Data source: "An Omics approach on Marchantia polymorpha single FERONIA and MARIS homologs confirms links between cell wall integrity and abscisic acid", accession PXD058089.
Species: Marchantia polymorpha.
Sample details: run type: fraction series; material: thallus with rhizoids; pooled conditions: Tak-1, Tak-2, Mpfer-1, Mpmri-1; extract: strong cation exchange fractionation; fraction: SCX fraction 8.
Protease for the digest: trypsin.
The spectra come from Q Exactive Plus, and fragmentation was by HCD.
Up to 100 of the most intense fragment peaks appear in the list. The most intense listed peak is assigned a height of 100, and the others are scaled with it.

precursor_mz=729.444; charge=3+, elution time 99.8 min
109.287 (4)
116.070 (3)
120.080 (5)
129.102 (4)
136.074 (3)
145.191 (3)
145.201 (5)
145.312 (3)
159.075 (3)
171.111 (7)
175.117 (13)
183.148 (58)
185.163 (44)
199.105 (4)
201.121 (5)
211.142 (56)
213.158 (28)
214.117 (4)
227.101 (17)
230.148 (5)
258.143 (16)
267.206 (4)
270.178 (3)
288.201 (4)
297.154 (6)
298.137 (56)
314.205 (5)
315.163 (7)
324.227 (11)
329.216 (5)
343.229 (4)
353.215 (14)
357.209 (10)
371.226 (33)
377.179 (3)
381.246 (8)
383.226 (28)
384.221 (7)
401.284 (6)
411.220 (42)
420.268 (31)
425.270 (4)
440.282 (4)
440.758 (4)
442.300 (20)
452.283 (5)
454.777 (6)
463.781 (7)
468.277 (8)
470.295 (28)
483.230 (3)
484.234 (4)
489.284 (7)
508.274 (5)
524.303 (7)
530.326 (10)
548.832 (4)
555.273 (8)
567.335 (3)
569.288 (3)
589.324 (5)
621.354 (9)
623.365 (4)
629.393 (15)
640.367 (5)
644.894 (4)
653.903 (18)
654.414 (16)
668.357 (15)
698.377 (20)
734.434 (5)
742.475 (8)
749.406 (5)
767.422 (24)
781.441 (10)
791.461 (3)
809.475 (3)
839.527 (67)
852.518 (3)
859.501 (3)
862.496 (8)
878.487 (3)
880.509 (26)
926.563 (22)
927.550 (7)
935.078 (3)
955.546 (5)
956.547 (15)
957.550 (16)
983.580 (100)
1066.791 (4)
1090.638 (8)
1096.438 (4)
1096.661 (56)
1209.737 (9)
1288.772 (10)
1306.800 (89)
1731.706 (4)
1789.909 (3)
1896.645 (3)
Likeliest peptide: IVTGVPEAIPIIGSPLVELLR
Probability: 0.99
Also possible: none close
Modifications: none | Calculated mass: 2185.3086 Da | Intensity explained: 76% | Protein's organism: Marchantia polymorpha | Neutral mass: 2185.310 Da | Residues whose order the peaks leave open: I1-V2, P6-A8
Peak labels:
y1+: 175.117
y2+: 288.201
y3+: 401.284
y4+: 530.326
y5+: 629.393
y6+: 742.475
y7+: 839.527
y7++: 420.268
y8+: 926.563
y8++: 463.781
y9+: 983.580
y10+: 1096.661
y10++: 548.832
y11+: 1209.737
y12+: 1306.800
y12++: 653.903
b2+: 213.158
b3+: 314.205
b4+: 371.226
b5+: 470.295
b8+: 767.422
b9+: 880.509
b11+: 1090.638
y8-H2O++: 454.777
y12-H2O++: 644.894
b4-H2O+: 353.215
b5-H2O+: 452.283
b8-H2O+: 749.406
b9-H2O+: 862.496
a2+: 185.163
a4+: 343.229
a5+: 442.300
int(TG): 159.075
int(IG): 171.111
int(IP-CO): 183.148
int(PE-CO): 199.105
int(VT): 201.121
int(IP): 211.142
int(PE): 227.101
int(VTG): 258.143
int(PEA): 298.137
int(IPI): 324.227
int(VTGV): 357.209
int(PIIG): 381.246
int(PEAI): 411.220
int(PIIGS): 468.277
int(PEAIP): 508.274
int(PEAIPI): 621.354